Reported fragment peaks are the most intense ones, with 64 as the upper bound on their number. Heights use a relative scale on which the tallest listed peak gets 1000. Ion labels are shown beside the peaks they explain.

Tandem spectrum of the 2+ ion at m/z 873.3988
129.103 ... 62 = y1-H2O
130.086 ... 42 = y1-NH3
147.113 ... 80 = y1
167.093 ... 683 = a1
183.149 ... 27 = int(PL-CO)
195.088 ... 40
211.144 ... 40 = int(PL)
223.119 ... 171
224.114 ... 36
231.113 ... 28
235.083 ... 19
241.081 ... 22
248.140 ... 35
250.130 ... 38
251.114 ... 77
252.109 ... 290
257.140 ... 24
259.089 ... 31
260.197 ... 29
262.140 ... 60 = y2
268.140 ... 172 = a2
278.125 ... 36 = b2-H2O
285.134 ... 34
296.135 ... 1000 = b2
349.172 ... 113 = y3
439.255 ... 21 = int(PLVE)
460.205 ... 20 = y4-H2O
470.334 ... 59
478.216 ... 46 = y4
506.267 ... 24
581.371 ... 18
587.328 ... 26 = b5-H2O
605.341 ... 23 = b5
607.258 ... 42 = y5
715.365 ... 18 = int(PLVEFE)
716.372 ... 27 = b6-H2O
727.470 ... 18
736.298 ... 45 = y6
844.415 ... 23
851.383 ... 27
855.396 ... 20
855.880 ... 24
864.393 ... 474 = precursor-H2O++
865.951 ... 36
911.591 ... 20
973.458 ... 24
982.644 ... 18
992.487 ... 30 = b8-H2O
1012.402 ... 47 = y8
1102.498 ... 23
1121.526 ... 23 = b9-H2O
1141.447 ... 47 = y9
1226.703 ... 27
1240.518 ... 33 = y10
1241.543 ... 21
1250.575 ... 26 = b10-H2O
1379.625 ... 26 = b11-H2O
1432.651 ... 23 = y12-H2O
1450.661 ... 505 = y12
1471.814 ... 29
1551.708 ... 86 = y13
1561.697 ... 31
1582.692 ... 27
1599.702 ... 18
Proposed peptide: H(+57.02)TPLVEFEEEESDK
Assignment confidence: 0.60
Also possible: (+57.02)-HTPLVEFEEEESDK 0.25
Species: Homo sapiens | Neutral mass: 1744.783 Da

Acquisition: The specimen is from Homo sapiens. Sample conditions: strain: HepG2; material: cells; genotype: overexpression of Flag/SBP-tagged PHF2; extract: streptavidin affinity pull-down; treatment: bait: Flag/SBP-PHF2. Digestion of the proteins employed trypsin. MS2 spectra: HCD, acquired on Q Exactive.